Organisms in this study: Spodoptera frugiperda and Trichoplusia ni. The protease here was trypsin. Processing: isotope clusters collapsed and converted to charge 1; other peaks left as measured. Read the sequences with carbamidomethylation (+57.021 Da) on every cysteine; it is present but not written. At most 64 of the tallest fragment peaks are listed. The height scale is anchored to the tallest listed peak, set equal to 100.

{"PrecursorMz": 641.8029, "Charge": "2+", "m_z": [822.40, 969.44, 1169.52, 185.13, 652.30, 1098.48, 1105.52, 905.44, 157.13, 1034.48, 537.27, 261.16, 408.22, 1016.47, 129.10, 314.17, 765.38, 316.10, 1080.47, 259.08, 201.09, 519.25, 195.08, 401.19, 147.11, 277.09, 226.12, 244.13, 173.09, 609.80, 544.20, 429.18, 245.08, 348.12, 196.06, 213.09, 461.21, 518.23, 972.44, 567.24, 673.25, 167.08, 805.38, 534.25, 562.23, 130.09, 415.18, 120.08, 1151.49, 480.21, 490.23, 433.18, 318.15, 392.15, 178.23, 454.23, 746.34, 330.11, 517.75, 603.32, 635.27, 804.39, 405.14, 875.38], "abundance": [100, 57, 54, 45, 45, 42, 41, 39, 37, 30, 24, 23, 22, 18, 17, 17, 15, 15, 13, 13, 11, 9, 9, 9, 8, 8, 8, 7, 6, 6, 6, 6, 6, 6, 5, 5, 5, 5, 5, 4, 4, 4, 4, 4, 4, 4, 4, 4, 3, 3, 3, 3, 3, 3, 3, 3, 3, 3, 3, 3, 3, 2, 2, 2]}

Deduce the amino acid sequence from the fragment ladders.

Precursor neutral mass is 1281.591 Da (m/z 641.8029, charge state 2+).

Take water plus a proton (19.018) as the start and read the y series from the C-terminus:
y1 147.11: +128.09 = K
y2 261.16: +114.05 = N
y3 408.22: +147.06 = F
y4 537.27: +129.05 = E
y5 652.30: +115.03 = D
y6 765.38: +113.08 = L/I
y7 822.40: +57.02 = G
y8 969.44: +147.04 = M(+15.99)
y9 1098.48: +129.04 = E
y10 1169.52: +71.04 = A
From the end of the y ladder to the whole peptide (MH+): 113.08 = L/I

b series (read from the N-terminus; start 1.007, a proton):
b2 185.13: +184.12 = possibly A + L/I
b3 314.17: +129.04 = E
b4 461.21: +147.04 = M(+15.99)
b5 518.23: +57.02 = G
b7 746.34: +228.11 = possibly D + L/I, or E + V, or M + P
b8 875.38: +129.04 = E
From the last b ion up to MH+ less water: 389.21 = residues not identified by this step

The spectrum matches IAEM[Oxidation]GLDEFNK, whose calculated mass is 1281.591 Da. The steps do not tell L from I, so the letters chosen there are not shown by the ladders.

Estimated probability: 99%
Matched peaks: imm(F) 120.08, y1-H2O 129.10, y1-NH3 130.09, y1 147.11, a2 157.13, int AE-CO 173.09, b2 185.13, int AE 201.09, y2-NH3 244.13, int DE 245.08, int EM[Oxidation]-H2O 259.08, y2 261.16, int EM[Oxidation] 277.09, b3 314.17, int AEM[Oxidation]-H2O 330.11, int AEM[Oxidation] 348.12, int DEF 392.15, int AEM[Oxidation]G 405.14, y3 408.22, int M[Oxidation]GLD 433.18, b5-CH4SO 454.23, b4 461.21, a5 490.23, b5 518.23, y4-H2O 519.25, y4 537.27, prec-CH4SO^2+ 609.80, y5-NH3 635.27, y5 652.30, b7 746.34, y6 765.38, y7-H2O 804.39, y7-NH3 805.38, y7 822.40, b8 875.38, y8-CH4SO 905.44, y8 969.44, y9-CH4SO 1034.48, y9-H2O 1080.47, y9 1098.48, y10-CH4SO 1105.52, y10 1169.52